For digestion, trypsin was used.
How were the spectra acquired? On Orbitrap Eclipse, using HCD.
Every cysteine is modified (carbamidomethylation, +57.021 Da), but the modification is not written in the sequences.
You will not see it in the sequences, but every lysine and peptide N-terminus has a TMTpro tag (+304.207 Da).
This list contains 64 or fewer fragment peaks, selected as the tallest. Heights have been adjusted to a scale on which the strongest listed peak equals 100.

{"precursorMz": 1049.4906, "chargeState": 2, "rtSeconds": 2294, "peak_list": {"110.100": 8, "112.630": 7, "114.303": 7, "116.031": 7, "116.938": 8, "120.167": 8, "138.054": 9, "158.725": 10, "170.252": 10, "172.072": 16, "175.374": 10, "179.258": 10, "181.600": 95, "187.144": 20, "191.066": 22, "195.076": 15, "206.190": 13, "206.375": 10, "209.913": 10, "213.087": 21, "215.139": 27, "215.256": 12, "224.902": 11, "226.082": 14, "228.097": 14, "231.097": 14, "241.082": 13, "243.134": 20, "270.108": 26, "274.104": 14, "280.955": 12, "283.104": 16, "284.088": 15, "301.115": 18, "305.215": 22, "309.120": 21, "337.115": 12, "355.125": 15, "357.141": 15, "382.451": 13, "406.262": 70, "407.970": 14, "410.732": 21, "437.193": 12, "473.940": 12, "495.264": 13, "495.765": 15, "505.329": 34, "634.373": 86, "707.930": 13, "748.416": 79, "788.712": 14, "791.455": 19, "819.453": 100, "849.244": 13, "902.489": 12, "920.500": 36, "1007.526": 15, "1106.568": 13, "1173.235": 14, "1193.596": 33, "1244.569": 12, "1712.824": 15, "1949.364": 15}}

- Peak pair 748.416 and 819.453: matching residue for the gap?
  Peak-to-peak difference 71.037; matches alanine (A), residue mass 71.037.

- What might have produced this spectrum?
  TVENATSGETLEENGAGD [99%]

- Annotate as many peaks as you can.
  191.066: y2 | 406.262: b1 | 505.329: b2 | 634.373: b3 | 748.416: b4 | 819.453: b5 | 920.500: b6 | 1007.526: b7 | 1193.596: b9 | 301.115: y4-H2O | 902.489: b6-H2O | 791.455: a5 | 274.104: internal-SGE | 305.215: intact tag

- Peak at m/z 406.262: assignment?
  m/z 406.262 is due to b1, that is, the first residue (T), charge 1+.

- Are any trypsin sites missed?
  Missed cleavages: none.

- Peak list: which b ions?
  b1, b2, b3, b4, b5, b6, b7 and b9.

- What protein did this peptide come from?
  Proliferation-associated protein 2G4 (Pa2g4, P50580), residues 377 to 394.